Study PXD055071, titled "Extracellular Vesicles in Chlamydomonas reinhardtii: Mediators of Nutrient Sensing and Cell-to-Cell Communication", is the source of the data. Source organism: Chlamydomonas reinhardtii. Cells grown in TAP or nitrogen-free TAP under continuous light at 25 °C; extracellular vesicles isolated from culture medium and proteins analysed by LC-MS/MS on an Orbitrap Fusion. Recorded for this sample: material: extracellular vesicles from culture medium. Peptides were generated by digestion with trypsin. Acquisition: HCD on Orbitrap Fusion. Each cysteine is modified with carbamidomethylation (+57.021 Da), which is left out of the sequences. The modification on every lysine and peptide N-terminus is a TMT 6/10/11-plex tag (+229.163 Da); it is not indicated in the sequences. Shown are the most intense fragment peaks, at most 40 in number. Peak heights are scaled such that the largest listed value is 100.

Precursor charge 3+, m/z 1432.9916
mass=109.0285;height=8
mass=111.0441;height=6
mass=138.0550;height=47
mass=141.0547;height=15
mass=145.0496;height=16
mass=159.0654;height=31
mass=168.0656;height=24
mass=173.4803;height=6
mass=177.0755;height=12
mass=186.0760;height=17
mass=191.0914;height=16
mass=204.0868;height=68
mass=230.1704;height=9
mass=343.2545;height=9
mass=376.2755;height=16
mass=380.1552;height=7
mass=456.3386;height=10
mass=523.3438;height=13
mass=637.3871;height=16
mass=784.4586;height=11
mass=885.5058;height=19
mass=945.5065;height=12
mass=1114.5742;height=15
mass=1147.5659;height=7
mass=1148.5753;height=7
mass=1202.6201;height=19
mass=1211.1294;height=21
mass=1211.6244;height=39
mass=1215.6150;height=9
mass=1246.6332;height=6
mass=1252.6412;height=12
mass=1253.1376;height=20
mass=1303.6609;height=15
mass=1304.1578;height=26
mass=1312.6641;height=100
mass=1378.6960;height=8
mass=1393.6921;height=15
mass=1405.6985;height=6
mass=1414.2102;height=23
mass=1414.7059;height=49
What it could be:
* LLGNTTDVYASGDTFNFK plus an N-glycan near 1874 Da; its composition is open, taking the precursor as the M+2 isotope peak, 0.90
Observed mass: 4295.953 Da
Fragment annotation:
138.06	ox HexNAc fragment
168.07	ox HexNAc-2H2O
186.08	ox HexNAc-H2O
204.09	ox HexNAc
230.17	tag ion
343.25	b1
376.28	y1
456.34	b2
523.34	y2
637.39	y3
784.46	y4
885.51	y5
1211.13	Y0^2
1211.62	Y0^2 M+1
1215.62	y9
1378.70	y10
1414.21	Y2^2
1414.71	Y2^2 M+1